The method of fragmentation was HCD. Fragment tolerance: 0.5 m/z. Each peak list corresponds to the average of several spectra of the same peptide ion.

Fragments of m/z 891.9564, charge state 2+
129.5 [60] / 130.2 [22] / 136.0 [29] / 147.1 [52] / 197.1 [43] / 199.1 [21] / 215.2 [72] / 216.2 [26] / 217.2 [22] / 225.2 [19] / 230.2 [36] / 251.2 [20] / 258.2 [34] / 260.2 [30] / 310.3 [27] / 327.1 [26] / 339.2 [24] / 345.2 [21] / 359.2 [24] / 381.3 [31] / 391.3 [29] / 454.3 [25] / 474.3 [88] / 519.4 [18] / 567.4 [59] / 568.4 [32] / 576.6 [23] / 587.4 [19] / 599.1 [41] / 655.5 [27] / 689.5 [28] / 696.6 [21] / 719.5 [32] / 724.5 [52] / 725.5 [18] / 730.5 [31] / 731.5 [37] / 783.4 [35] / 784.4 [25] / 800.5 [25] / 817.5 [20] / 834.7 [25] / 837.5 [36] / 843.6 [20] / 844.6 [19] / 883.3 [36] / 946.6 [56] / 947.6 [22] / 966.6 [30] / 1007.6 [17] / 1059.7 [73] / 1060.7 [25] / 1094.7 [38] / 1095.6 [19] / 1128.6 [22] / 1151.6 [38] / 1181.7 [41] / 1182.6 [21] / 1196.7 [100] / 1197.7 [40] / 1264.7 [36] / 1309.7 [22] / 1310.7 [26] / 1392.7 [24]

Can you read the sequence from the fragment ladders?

The 2+ precursor ion, m/z 891.9564, has neutral mass 1781.898 Da.

The y series is read from the C-terminus and starts from water plus a proton (19.018):
y1 147.1: +128.1 = K/Q
y2 260.2: +113.1 = L/I
y3 391.3: +131.1 = M
y4 519.4: +128.1 = K/Q
y6 689.5: +170.1 = tentatively A + V, or G + L/I, order unknown
y7 817.5: +128.0 = K/Q
y8 946.6: +129.1 = E
y9 1059.7: +113.1 = L/I
y10 1196.7: +137.0 = H
y11 1309.7: +113.0 = L/I
Interval from the last y ion to the full peptide (MH+): 473.2 = a gap that this step does not resolve

Beginning at a proton (1.007), read the b ions from the N-terminus:
b ion 345.2: +344.2 = a gap that this step does not resolve
b ion 474.3: +129.1 = E
b ion 587.4: +113.1 = L/I
b ion 724.5: +137.1 = H
b ion 837.5: +113.0 = L/I
b ion 966.6: +129.1 = E
b ion 1094.7: +128.1 = K/Q
b ion 1151.6: +56.9 = G
b ion 1264.7: +113.1 = L/I
b ion 1392.7: +128.0 = K/Q
The last b ion falls 372.2 short of MH+ minus water, which corresponds to tentatively W + W

What the steps support is <344.2>ELHLE(K/Q)GL(K/Q)ML(K/Q); they leave the rest open. L = Leu or Ile.

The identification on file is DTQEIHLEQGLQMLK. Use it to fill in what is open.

DTQ accounts for the 344.2 gap (calc. 344.133).
Its calculated mass is 1781.898 Da, and the precursor gives 1781.898.

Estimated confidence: very high
Peak identities:
130.2 → y1-NH3
147.1 → y1
199.1 → b2-H2O
260.2 → y2
327.1 → b3-H2O
345.2 → b3
391.3 → y3
474.3 → b4
519.4 → y4
576.6 → b10++
587.4 → b5
599.1 → y10++
655.5 → y11++
689.5 → y6
724.5 → b6
725.5 → b6 iso1
800.5 → y7-NH3
817.5 → y7
834.7 → y14++
837.5 → b7
883.3 → parent-H2O++
946.6 → y8
947.6 → y8 iso1
966.6 → b8
1059.7 → y9
1060.7 → y9 iso1
1094.7 → b9
1095.6 → b9 iso1
1151.6 → b10
1196.7 → y10
1197.7 → y10 iso1
1264.7 → b11
1309.7 → y11
1392.7 → b12